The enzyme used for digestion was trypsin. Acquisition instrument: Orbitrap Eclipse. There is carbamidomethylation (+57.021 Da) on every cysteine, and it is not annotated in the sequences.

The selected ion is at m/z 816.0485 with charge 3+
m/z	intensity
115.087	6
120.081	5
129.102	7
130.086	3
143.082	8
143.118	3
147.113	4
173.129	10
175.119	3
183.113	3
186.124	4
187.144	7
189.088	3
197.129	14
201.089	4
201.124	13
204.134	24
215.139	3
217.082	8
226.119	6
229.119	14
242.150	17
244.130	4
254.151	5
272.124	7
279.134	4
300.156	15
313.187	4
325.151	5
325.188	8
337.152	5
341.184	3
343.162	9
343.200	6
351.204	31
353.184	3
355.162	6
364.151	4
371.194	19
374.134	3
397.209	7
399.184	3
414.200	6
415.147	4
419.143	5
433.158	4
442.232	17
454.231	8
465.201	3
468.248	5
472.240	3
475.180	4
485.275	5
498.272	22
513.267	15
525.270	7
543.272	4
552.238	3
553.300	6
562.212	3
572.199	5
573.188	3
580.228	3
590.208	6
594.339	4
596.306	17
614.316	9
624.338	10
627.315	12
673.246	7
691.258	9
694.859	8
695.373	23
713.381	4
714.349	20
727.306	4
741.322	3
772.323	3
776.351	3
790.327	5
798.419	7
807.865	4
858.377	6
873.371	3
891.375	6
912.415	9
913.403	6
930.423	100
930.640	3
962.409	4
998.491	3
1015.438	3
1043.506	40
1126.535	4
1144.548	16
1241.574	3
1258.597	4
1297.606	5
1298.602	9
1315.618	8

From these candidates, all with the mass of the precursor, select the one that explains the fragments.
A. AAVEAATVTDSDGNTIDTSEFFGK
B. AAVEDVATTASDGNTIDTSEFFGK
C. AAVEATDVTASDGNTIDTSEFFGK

Answer: A
Per candidate, the matched b and y ions number 18 for A, 14 for B and 16 for C.

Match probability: 0.99
Annotated peaks:
930.423 y8
1043.506 y9
351.204 y3
204.134 y2
695.373 b8-H2O
498.272 y4
714.349 y6
371.194 b4
242.150 b3
596.306 b7-H2O
442.232 b5
1144.548 y10
513.267 b6
300.156 int(AVE)
197.129 int(TI-H2O)
229.119 int(VE)
201.124 int(TV)
627.315 y5
173.129 int(TV-CO)
1298.602 y12-NH3
614.316 b7
912.415 y8-H2O
1315.618 y12
217.082 int(TD)
143.082 b2
187.144 int(TI-CO)
129.102 y1-H2O
272.124 int(EAA)
226.119 int(AAT-H2O)
343.200 a4
115.087 a2
913.403 y8-NH3
858.377 y16-H2O^2+
485.275 a6
1297.606 y12-H2O
419.143 int(TDSD)
120.081 immonium F
147.113 y1
244.130 int(AAT)
713.381 b8
1126.535 y10-H2O
186.124 y2-H2O
433.158 int(DTSE)
364.151 int(SEF)
1258.597 y11
201.089 int(EA)
353.184 b4-H2O
189.088 int(TS)
183.113 int(TV-H2O)
1241.574 y11-NH3
374.134 int(SDGN)
215.139 int(TI)
130.086 y1-NH3
465.201 int(TSEF)